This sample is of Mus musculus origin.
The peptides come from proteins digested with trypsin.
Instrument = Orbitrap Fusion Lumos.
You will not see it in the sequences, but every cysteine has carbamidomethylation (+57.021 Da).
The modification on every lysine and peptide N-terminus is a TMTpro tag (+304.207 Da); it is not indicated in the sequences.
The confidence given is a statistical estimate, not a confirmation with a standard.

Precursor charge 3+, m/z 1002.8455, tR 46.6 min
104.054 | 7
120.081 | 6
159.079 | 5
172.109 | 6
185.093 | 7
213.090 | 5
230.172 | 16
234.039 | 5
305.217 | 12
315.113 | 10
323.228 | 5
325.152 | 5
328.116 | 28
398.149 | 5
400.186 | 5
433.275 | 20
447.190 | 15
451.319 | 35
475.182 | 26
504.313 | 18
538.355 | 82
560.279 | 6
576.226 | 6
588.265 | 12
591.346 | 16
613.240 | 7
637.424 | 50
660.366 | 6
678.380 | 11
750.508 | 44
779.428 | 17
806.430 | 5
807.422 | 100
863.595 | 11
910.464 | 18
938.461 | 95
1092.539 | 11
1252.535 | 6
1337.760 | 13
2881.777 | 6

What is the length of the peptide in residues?
Length: 23 residues.

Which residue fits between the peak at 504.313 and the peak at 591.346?
That is a gap of 87.033, so it matches serine (S) (residue mass 87.032).

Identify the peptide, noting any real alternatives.
1. QASSEMPGCTGGTTPDDFILVSK - almost certain, 99%

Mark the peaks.
y1	451.319
y2	538.355
y3	637.424
y4	750.508
y5	863.595
y9	1337.760
b1	433.275
b2	504.313
b3	591.346
b4	678.380
b5	807.422
b6	938.461
b8	1092.539
b4-H2O	660.366
a5	779.428
a6	910.464
internal AS	159.079
internal PD-CO	185.093
internal PD	213.090
internal PGC	315.113
internal PDD	328.116
internal PDDF	475.182
immonium M	104.054
immonium F	120.081
tag ion	305.217